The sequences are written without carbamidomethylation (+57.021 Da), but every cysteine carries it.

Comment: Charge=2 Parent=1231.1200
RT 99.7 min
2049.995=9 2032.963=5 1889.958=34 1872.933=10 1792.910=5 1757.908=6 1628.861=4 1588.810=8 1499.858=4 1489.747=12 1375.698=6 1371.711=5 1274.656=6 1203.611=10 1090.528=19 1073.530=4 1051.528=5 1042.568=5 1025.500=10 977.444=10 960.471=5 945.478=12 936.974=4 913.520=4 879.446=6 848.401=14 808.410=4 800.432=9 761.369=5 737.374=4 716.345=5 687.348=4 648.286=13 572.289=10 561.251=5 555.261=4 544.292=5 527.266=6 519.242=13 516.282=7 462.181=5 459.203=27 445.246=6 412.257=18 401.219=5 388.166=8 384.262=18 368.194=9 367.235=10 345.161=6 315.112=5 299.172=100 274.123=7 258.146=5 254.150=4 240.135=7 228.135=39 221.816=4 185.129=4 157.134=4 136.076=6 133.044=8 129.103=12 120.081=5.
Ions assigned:
- 519.24: y4
- 648.29: y5 +E
- 761.37: y6 +I
- 848.40: y7 +S
- 977.44: y8 +E
- 1090.53: y9 +L
- 1203.61: y10 +I
- 1274.66: y11 +A
- 1375.70: y12 +T
- 1489.75: y13 +N
- 1588.81: y14 +V
- 1792.91: y16 +GF
- 1889.96: y17 +P
- 945.48: y17++
- 2050.00: y18 +C
- 1025.50: y18++
- 228.14: b2 +LN
- 299.17: b3 +A
- 412.26: b4 +I
- 572.29: b5 +C
- 1371.71: b13
- 1872.93: y17-NH3
- 936.97: y17-NH3++
- 2032.96: y18-NH3
- 1073.53: y19-NH3++
- 555.26: b5-NH3
- 384.26: a4
- 544.29: a5
- 157.13: internal-AI-CO
- 185.13: internal-AI
- 240.14: internal-EK-H2O
- 258.15: internal-EK
- 274.12: internal-IC
- 315.11: internal-CPG
- 345.16: internal-AIC
- 401.22: internal-PGFV
- 459.20: internal-NAIC
- 462.18: internal-CPGF
- 120.08: Imm-F
- 133.04: Imm-C(cam)
Top candidate: LNAICPGFVNTAILESIEKEEN
Confidence: 99%
Other contenders: -
Modified residues: only the fixed ones
Molecular formula: C107H173N27O37S
Precursor mass error: +2.0 ppm
Protein match: 15-hydroxyprostaglandin dehydrogenase [NAD(+)] (HPGD, P15428)
Species: Homo sapiens
Precursor neutral mass: 2460.225 Da

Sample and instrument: Material from Homo sapiens was analysed. MS/MS fragmentation: HCD.